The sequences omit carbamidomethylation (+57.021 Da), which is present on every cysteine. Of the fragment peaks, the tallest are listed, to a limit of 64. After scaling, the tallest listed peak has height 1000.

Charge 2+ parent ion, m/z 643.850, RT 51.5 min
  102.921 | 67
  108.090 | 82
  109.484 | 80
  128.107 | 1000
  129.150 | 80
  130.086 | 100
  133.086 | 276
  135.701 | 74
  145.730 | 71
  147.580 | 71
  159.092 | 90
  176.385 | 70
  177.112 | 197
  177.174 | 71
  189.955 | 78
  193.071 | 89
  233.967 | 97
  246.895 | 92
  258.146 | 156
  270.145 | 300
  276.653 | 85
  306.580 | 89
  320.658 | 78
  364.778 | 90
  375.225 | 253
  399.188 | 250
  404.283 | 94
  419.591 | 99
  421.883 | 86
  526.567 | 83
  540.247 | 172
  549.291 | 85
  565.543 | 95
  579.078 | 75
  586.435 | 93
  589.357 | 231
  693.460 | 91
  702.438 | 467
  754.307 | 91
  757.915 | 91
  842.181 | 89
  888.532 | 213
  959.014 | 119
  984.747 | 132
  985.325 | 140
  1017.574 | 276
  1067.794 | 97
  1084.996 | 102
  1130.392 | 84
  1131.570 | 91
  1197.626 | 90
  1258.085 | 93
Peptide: [+42.0106]-INEWLTLVEK
Match confidence: 99%
Elemental formula: C60H95N13O18; Calculated mass: 1285.6918 Da; Share of listed intensity explained: 45%; Bond coverage: 5 of 9; Organism: Homo sapiens; Residues the ladder does not order: I1-N2, T6-L7, V8-K10
Labelled peaks:
y3: 375.225
y5: 589.357
y6: 702.438
y7: 888.532
y8: 1017.574
b2: 270.145
b3: 399.188
y1-NH3: 130.086
y2-H2O: 258.146
a1: 128.107
immonium W: 159.092

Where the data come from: The specimen is from Homo sapiens. Digestion was done with trypsin. Note that fragmentation was by HCD.